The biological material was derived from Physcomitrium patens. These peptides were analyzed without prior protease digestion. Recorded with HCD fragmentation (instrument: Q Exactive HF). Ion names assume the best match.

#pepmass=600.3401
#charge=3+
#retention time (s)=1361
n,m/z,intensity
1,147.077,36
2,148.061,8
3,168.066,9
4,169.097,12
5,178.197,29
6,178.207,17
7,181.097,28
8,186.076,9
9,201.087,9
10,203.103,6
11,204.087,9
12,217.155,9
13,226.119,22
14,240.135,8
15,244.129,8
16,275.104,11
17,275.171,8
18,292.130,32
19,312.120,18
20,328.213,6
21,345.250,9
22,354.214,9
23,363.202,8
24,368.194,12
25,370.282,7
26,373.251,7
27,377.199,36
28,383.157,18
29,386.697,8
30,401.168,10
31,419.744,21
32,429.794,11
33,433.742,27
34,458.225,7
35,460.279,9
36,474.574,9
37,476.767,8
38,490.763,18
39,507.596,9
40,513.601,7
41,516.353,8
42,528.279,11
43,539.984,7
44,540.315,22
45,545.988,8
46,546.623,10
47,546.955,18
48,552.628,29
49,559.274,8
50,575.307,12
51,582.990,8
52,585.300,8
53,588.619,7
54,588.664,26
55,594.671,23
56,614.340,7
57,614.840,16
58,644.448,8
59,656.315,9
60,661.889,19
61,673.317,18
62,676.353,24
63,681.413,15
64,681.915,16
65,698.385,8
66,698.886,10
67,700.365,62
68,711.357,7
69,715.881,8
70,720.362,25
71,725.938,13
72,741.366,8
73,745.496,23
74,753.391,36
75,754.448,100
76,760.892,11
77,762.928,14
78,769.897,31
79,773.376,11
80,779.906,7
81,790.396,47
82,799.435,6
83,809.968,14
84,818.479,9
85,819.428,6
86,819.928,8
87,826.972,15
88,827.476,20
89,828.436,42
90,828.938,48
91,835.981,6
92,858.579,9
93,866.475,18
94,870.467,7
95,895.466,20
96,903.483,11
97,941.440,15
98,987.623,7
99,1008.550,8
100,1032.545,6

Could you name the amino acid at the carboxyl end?
Glutamine [Q].

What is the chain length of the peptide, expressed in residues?
Length: 15 residues.

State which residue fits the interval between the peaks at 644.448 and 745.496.
The residue matching the gap of 101.048 is threonine (T), residue mass 101.048.

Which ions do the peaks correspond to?
  147.077 y1 +Q
  275.171 y2 +K
  516.353 y4 +KL
  644.448 y5 +K
  745.496 y6 +T
  373.251 y6++
  858.579 y7 +I
  429.794 y7++
  987.623 y8 +E
  661.889 y11++ +YTA
  725.938 y12++ +K
  754.448 y13++ +G
  818.479 y14++ +Q
  545.988 y14+++
  292.130 b2 +YQ
  741.366 b6
  941.440 b8 +AE
  762.928 b13++
  826.972 b14++ +K
  809.968 y14-NH3++
  275.104 b2-NH3
  594.671 prec-NH3+++
  370.282 int KKL
  827.476 b14++ isotope

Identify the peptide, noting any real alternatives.
YQGKYTAEITKKLKQ, 99%
Further peaks fit a co-eluting peptide: AAPQKSSGPAINTDDKVV, 3+, precursor 599.98. Ions: y2 217.155, b3 240.135, y3 345.250, b4 368.194, y4 460.279, y5 575.307, y6 676.353, y7 790.396, b10 895.466, y8 903.483, b11 1008.550